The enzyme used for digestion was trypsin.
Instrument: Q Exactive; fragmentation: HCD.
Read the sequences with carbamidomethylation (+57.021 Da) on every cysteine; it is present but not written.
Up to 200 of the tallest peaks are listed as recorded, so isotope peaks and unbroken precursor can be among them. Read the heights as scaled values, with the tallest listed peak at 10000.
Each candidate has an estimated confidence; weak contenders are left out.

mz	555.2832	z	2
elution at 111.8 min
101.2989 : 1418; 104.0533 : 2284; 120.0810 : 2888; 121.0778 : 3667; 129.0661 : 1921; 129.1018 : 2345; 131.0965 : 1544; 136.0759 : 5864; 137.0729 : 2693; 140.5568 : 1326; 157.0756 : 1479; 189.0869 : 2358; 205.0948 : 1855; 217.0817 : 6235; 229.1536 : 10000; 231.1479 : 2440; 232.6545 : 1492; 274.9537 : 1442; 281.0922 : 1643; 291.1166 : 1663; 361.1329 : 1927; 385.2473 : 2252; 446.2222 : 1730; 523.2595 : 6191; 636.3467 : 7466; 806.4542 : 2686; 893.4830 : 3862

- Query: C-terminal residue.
  Arginine, written R.

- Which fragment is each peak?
  523.2595 = y4 | 636.3467 = y5 | 806.4542 = y7 | 893.4830 = y8 | 217.0817 = b2 | 361.1329 = b4 | 189.0869 = a2 | 120.0810 = immonium F

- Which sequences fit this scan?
  TDSGLISFNR
Match confidence: very strong

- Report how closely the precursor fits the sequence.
  From the calculated m/z, 555.2829, an error of +0.5 ppm follows.

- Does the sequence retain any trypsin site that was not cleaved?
  Zero missed sites.